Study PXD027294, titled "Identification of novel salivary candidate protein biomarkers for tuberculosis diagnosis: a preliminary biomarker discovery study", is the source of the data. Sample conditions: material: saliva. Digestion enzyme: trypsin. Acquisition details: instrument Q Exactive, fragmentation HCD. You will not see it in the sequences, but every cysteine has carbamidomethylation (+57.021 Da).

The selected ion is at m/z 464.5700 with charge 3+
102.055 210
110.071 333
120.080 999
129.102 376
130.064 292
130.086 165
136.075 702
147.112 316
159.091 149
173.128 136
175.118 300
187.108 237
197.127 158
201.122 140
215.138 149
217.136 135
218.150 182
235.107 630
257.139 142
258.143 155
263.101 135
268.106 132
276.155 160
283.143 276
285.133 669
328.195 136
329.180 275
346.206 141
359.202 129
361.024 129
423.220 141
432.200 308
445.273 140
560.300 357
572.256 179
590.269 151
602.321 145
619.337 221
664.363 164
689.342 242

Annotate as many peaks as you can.
y1 at 147.112 | y2 at 218.150 | y3 at 346.206 | y4 at 445.273 | y5 at 560.300 | y6 at 689.342 | b2 at 285.133 | b3 at 432.200 | b5 at 590.269 | y1-H2O at 129.102 | y1-NH3 at 130.086 | y2-NH3 at 201.122 | y3-H2O at 328.195 | y3-NH3 at 329.180 | b5-H2O at 572.256 | a2 at 257.139 | immonium E at 102.055 | immonium H at 110.071 | immonium F at 120.080

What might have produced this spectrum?
FHFASLEDVQAK
Match probability: 99%